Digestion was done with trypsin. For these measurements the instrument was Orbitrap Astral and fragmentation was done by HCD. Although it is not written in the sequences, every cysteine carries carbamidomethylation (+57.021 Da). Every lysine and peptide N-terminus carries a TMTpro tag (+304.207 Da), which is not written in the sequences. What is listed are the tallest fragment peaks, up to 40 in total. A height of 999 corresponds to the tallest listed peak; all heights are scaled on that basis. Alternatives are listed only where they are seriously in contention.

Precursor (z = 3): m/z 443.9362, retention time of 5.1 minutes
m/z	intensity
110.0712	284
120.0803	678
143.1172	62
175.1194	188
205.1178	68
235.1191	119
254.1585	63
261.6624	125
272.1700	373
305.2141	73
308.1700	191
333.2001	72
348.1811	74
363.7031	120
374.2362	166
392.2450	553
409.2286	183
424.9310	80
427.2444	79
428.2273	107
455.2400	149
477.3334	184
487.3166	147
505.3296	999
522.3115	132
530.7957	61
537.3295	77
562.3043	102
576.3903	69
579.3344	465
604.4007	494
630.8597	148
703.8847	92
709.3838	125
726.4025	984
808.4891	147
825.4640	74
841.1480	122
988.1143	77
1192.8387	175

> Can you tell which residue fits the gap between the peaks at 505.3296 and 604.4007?
A residue mass of 99.0684, that of valine (V), matches the observed gap of 99.0711.

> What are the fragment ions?
| m/z | ion |
|---|---|
| 175.1194 | y(1) +R |
| 272.1700 | y(2) +P |
| 409.2286 | y(3) +H |
| 205.1178 | y(3) 2+ |
| 522.3115 | y(4) +I |
| 261.6624 | y(4) 2+ |
| 579.3344 | y(5) +G |
| 726.4025 | y(6) +F |
| 363.7031 | y(6) 2+ |
| 825.4640 | y(7) +V |
| 392.2450 | b(1) +S |
| 505.3296 | b(2) +I |
| 604.4007 | b(3) +V |
| 808.4891 | b(5) +FG |
| 254.1585 | y(2)-H2O |
| 562.3043 | y(5)-NH3 |
| 709.3838 | y(6)-NH3 |
| 487.3166 | b(2)-H2O |
| 477.3334 | a(2) |
| 235.1191 | internal HP |
| 308.1700 | internal GIH |
| 455.2400 | internal FGIH |
| 110.0712 | Imm-H |
| 120.0803 | Imm-F |
| 305.2141 | cleaved tag |

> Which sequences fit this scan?
SIVFGIHPR, very high, 99%

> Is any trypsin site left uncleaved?
No site was missed.